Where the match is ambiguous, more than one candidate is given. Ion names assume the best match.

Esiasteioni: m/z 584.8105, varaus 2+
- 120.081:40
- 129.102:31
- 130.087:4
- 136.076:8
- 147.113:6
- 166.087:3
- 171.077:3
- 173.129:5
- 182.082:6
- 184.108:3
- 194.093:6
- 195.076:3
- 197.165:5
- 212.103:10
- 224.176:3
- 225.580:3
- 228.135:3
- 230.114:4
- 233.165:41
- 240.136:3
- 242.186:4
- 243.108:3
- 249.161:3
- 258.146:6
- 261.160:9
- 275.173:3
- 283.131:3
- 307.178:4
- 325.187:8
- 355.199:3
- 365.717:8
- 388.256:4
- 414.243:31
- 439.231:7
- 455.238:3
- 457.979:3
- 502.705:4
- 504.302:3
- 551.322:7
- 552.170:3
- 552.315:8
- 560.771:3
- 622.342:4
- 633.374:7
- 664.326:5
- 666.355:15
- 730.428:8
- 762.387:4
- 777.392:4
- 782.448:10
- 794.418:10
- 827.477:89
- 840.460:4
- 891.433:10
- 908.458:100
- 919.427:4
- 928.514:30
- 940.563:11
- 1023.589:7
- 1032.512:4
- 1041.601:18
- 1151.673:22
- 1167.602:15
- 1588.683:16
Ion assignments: [(182.082, "y1"), (283.131, "y2"), (439.231, "y3"), (552.315, "y4"), (666.355, "y5"), (794.418, "y6"), (908.458, "y7"), (261.160, "b2"), (777.392, "y6-NH3"), (891.433, "y7-NH3"), (233.165, "a2"), (120.081, "F immonium"), (136.076, "Y immonium")]
Interpretation: FINQNLRTY (firm)
Mods: none
Theoretical neutral mass: 1167.6037 Da
Intensity explained: 36%
Bond coverage: 7 of 8
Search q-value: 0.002
Source protein: BH3-interacting domain death agonist (BID, P55957)
Neutral mass: 1167.606 Da
Stretches of unproven order: F1-I2

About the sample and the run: The sample under study is from Homo sapiens. Conditions of this sample: material: primary tumor tissue (colon); clinical group: colorectal adenocarcinoma; extract: HLA class I peptides (W6/32 immunoprecipitation). Protease: none. Recorded on Orbitrap Ascend.